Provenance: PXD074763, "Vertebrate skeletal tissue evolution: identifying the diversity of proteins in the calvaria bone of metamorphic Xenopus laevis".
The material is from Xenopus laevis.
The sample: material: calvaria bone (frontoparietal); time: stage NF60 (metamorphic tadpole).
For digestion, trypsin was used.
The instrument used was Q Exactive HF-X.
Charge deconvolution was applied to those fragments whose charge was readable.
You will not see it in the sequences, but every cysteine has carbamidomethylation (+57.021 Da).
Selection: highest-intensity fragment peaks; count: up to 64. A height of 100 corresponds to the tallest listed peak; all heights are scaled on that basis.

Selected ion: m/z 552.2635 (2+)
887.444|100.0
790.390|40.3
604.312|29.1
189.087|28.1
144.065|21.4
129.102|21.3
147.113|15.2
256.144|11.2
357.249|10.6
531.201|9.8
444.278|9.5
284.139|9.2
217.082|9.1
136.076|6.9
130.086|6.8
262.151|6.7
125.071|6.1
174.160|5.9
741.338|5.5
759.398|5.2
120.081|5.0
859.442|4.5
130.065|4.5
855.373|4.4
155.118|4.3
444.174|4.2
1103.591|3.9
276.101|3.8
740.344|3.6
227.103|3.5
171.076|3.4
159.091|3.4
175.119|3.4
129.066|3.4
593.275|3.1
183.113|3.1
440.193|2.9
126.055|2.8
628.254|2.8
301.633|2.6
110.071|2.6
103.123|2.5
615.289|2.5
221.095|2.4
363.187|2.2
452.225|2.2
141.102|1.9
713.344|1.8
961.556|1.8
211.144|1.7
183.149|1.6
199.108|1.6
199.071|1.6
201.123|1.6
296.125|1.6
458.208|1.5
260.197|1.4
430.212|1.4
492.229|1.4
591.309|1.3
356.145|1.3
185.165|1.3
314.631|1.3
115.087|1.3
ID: DTPWCSPIK, 0.99
Modified residues: only the fixed ones; Calculated mass: 1102.5117 Da; Error: +0.6 ppm; Bond coverage: 7 of 8; Observed mass: 1102.512 Da; Order taken from the database: D1-T2
Peak annotations: [(147.113, "y1"), (260.197, "y2"), (357.249, "y3"), (444.278, "y4"), (604.312, "y5"), (790.390, "y6"), (887.444, "y7"), (217.082, "b2"), (129.102, "y1-H2O"), (130.086, "y1-NH3"), (199.071, "b2-H2O"), (296.125, "b3-H2O"), (189.087, "a2"), (183.149, "int PI-CO"), (199.108, "int TP"), (211.144, "int PI"), (256.144, "int PW-CO"), (284.139, "int PW"), (458.208, "int CSPI"), (531.201, "int PWCS"), (628.254, "int PWCSP"), (741.338, "int PWCSPI"), (159.091, "immonium W")]